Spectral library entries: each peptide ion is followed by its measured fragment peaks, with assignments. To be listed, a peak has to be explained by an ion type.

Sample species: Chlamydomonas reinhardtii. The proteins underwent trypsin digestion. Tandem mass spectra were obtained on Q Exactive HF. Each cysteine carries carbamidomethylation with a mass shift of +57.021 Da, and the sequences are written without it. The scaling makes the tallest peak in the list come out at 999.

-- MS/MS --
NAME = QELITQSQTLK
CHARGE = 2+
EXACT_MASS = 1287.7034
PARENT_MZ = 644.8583
129.102; 66 = y1-H2O
130.086; 14 = y1-NH3
147.113; 27 = y1
258.105; 17 = b2
354.166; 66 = b3-NH3
361.247; 35 = y3
576.333; 105 = y5
687.376; 83 = y6-NH3
704.382; 169 = y6
788.416; 111 = y7-NH3
805.438; 999 = y7
Assignment confidence: near certain